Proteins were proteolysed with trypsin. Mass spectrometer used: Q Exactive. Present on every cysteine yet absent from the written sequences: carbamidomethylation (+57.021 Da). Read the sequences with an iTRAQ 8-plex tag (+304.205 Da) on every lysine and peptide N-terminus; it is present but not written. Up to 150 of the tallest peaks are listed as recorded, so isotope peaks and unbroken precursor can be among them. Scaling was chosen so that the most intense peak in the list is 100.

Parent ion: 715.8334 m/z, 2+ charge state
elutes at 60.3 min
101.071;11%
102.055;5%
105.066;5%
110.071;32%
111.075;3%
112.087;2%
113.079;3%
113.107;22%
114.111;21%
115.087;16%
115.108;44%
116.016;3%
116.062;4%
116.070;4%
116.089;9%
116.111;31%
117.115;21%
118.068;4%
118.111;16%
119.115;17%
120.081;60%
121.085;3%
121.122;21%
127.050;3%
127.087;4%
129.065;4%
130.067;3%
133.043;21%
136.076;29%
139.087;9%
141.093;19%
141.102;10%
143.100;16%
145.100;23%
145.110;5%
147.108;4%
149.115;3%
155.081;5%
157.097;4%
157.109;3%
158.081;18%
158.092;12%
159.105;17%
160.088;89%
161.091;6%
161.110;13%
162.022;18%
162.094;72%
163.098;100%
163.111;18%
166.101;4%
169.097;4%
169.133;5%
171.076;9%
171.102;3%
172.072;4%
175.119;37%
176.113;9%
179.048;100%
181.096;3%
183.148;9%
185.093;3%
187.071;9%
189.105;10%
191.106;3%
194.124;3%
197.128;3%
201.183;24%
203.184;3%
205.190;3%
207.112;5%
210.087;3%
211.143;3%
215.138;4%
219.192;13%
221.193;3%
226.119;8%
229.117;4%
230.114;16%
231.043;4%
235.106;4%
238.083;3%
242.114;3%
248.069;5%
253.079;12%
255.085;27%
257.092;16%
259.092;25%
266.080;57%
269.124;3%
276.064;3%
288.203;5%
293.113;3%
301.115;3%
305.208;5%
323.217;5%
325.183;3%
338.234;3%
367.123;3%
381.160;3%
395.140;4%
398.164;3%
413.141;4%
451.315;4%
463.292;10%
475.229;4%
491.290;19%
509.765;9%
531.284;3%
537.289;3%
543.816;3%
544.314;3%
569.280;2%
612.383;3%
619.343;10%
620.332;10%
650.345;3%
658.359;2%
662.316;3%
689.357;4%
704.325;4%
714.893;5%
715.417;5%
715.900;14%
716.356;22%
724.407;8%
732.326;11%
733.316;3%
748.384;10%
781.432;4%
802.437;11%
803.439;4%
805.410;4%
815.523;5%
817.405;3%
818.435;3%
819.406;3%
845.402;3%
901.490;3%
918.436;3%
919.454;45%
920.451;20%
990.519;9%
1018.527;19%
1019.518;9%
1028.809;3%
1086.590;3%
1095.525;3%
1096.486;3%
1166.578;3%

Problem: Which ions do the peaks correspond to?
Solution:
ion	m/z
y1	179.048
y2	266.080
y3	413.141
b1	491.290
b2	619.343
b3	748.384
b4	805.410
b5	919.454
b6	1018.527
y2-H2O	248.069
y3-H2O	395.140
a1	463.292
internal EGN	301.115
imm(Q)	101.071
imm(E)	102.055
imm(C(cam))	133.043
reporter	113.107
reporter	114.111
reporter	115.108
reporter	116.111
reporter	117.115
reporter	118.111
reporter	119.115
reporter	121.122
b5 M+1	920.451

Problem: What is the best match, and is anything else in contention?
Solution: WQEGNVFSC
Reliability: almost certain